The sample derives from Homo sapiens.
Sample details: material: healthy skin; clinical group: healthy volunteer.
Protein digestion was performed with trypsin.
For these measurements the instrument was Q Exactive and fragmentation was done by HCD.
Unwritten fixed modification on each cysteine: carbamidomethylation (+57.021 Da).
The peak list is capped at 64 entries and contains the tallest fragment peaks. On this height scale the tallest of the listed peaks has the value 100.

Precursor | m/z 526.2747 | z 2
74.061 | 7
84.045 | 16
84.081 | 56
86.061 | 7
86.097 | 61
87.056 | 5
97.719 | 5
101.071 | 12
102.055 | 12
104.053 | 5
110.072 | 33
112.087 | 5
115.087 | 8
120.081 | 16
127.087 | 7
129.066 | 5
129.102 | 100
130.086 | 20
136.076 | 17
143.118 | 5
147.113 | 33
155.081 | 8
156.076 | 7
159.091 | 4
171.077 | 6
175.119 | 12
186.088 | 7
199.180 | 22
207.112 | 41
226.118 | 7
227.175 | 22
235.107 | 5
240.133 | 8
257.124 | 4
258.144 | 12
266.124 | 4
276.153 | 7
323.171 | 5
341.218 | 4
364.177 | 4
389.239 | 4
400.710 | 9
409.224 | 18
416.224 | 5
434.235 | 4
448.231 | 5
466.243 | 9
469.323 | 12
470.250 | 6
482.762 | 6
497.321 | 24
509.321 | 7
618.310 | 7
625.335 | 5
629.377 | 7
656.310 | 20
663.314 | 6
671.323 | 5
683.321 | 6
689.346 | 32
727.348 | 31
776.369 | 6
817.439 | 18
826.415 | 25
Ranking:
1) SFKANDIEK, probability 99%
PTMs: none; Chemical formula: C46H74N12O16; Mass error: +0.3 ppm; Explained intensity: 55%; Backbone bonds with an ion: 7 of 8; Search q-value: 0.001; Protein match: Actin-related protein 2/3 complex subunit 5 (ARPC5, O15511); Species: Homo sapiens; Stretches of unproven order: N5-D6
Ions assigned: 84.045 imm E-H2O, 84.081 imm K-NH3, 86.097 imm L/I, 87.056 imm N, 102.055 imm E, 120.081 imm F, 129.102 y1-H2O, 130.086 y1-NH3, 147.113 y1, 207.112 a2, 235.107 b2, 258.144 y2-H2O, 276.153 y2, 389.239 y3, 400.710 y7-NH3++, 409.224 y7++, 416.224 b4-H2O, 434.235 b4, 482.762 y8++, 618.310 y5, 663.314 b6, 689.346 y6, 817.439 y7